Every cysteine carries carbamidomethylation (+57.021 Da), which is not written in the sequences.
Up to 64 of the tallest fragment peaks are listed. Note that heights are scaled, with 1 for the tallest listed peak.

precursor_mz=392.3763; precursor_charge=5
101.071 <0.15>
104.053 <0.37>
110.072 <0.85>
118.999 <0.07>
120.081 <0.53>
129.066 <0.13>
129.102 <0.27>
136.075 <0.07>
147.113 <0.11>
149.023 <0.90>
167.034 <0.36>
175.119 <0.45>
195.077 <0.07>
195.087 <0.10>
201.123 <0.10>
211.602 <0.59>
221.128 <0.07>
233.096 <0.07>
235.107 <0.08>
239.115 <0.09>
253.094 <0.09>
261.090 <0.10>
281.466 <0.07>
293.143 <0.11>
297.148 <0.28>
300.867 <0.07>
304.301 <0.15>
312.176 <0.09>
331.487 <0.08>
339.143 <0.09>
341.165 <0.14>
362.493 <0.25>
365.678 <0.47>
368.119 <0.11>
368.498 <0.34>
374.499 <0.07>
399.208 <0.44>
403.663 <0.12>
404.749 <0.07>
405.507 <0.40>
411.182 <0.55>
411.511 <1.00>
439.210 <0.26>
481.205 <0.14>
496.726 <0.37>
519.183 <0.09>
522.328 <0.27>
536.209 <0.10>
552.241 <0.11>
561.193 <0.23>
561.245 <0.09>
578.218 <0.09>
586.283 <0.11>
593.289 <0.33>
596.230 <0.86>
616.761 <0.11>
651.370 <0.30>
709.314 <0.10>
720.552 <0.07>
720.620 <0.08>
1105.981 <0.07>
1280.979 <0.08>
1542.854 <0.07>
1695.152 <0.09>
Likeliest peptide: DLHDDLQEDFHGHSHR 99%
Chemical formula: C82H116N28O29
Error: -0.6 ppm
Intensity explained: 44%
Protein: Zinc transporter SLC39A7 (SLC39A7, Q92504)
Position in protein: 33-48
Order taken from the database: D1-D4, G12-H13
Labelled peaks:
175.119 y1
312.176 y2
399.208 y3
593.289 y5
297.148 y5^2
365.678 y6^2
439.210 y7^2
293.143 y7^3
496.726 y8^2
331.487 y8^3
561.245 y9^2
374.499 y9^3
481.205 b4
596.230 b5
709.314 b6
552.241 y9-H2O^2
616.761 y10-NH3^2
578.218 b5-H2O
201.123 a2
195.087 internal HG
253.094 internal HD
368.119 internal HDD
101.071 Q immonium
110.072 H immonium
120.081 F immonium

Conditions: The specimen is from Homo sapiens. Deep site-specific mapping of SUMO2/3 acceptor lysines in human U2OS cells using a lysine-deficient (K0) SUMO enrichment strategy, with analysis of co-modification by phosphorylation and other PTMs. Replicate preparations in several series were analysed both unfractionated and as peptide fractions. Sample conditions: strain: U2OS; material: cells; method: Q Exactive HF. The data were collected using HCD fragmentation.